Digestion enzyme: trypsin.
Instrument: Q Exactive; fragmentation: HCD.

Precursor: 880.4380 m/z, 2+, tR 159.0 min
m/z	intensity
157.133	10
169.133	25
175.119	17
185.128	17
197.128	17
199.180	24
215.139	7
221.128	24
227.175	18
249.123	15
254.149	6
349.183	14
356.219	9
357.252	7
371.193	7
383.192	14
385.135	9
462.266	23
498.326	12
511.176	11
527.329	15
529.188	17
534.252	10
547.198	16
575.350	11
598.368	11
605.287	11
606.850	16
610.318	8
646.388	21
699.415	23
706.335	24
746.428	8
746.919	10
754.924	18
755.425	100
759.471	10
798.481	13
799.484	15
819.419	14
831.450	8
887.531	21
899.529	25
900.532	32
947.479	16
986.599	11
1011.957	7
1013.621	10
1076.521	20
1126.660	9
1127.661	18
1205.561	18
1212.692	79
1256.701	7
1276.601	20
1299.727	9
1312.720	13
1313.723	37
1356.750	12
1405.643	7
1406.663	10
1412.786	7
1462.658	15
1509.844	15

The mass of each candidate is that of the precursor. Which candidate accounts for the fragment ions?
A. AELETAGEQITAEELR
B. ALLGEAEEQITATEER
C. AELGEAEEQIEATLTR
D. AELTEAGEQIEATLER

Best fit: B
b and y ion matches: 2 for A, 12 for B, 2 for C and 2 for D.

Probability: 99%
Peaks accounted for: 157.133 a2, 175.119 y1, 185.128 b2, 534.252 y4, 605.287 y5, 706.335 y6, 819.419 y7, 947.479 y8, 1076.521 y9, 1205.561 y10, 1276.601 y11, 1405.643 y12, 1462.658 y13